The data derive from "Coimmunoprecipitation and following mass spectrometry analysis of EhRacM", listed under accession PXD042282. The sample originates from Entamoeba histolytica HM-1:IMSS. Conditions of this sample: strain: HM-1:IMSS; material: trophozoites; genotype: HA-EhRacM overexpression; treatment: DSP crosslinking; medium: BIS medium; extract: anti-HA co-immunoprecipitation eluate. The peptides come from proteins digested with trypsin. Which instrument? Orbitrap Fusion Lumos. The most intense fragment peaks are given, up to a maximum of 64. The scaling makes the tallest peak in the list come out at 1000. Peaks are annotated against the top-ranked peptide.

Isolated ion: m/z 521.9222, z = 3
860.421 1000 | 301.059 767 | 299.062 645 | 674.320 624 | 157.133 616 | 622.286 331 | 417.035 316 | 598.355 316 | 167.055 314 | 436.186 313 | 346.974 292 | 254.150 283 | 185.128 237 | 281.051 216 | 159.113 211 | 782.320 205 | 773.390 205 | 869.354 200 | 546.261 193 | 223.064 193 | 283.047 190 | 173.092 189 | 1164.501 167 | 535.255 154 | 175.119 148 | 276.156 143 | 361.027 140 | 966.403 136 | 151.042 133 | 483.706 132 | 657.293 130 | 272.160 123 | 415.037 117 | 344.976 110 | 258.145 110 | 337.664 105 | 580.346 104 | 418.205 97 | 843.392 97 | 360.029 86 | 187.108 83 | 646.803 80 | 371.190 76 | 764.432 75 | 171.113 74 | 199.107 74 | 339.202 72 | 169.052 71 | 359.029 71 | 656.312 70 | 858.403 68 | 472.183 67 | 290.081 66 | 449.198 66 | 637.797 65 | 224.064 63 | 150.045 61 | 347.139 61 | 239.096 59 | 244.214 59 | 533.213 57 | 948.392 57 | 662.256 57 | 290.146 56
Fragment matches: 276.16 (y2+), 436.19 (y3+), 535.26 (y4+), 622.29 (y5+), 782.32 (y6+), 869.35 (y7+), 966.40 (y8+), 483.71 (y8++), 1164.50 (y10+), 646.80 (y11++), 173.09 (b2+), 272.16 (b3+), 598.36 (b6+), 258.15 (y2-H2O+), 948.39 (y8-H2O+), 637.80 (y11-H2O++), 254.15 (b3-H2O+), 580.35 (b6-H2O+), 339.20 (b7-H2O++), 764.43 (b8-H2O+), 347.14 (int C(+57.02)SV)
Putative peptide: ATVKPTPSC(+57.02)SVC(+57.02)EK
Posterior probability: 0.99
Other candidates: -
Mods: carbamidomethylation on C9 and carbamidomethylation on C12 | Chemical formula: C64H110N18O23S2 | Calculated monoisotopic mass: 1562.7433 Da | Precursor error: +1.0 ppm | Bonds covered: 10 of 13 | Protein match: Galactose/N-acetyl-D-galactosamine lectin heavy subunit 2 (hgl2, P23502) | Residues: 793-806 | Measured neutral mass: 1562.745 Da | Order not shown by the fragments: A1-T2, P5-T6, E13-K14
Looks chimeric with: ALSVQQQDR, charge 2, m/z 522.77; its peaks: 175.12 (y1+), 185.13 (b2+), 290.15 (y2+), 418.21 (y3+), 546.26 (y4+), 674.32 (y5+), 773.39 (y6+), 860.42 (y7+)